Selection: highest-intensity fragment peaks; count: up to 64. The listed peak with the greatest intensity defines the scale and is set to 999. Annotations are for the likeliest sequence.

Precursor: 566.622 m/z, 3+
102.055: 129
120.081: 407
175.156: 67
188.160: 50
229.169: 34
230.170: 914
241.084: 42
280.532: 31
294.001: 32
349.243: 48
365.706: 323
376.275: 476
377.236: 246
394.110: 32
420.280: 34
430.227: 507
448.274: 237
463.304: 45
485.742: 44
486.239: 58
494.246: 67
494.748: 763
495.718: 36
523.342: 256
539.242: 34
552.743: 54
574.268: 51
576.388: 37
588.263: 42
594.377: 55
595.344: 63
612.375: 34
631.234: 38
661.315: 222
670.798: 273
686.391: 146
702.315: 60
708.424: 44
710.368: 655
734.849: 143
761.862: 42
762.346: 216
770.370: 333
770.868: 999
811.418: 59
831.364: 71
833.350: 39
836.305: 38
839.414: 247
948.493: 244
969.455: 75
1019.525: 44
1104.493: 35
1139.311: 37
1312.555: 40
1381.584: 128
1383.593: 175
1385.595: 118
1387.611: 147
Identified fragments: imm(E) = 102.06; imm(F) = 120.08; tag ion = 230.17; a1 = 349.24; y1 = 376.28; b1 = 377.24; a2 = 420.28; y5²⁺ = 430.23; b2 = 448.27; y6-H2O²⁺ = 485.74; y6-NH3²⁺ = 486.24; y6²⁺ = 494.75; y2 = 523.34; y3 = 594.38; b3 = 595.34; y9²⁺ = 661.32; y4 = 708.42; b4 = 710.37; a5 = 811.42; b5 = 839.41; b7 = 1104.49
Hits:
- [+229.1629]-FAFDEENAFK[+229.1629] and a sodium ion in place of a proton (+21.982 Da), position not fixed by the fragments | 90%
Species: Qipengyuania flava
Measured neutral mass: 1696.844 Da

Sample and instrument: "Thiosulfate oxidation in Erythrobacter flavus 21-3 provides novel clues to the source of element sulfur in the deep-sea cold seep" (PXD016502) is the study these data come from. Organism of origin: Qipengyuania flava. Experimental condition: strain: 21-3; genome: CP032228; material: cells; genotype: wild type; medium: 2216E marine broth in artificial seawater. The peptides result from digestion with trypsin. Mass spectrometer Q Exactive Plus, fragmentation HCD.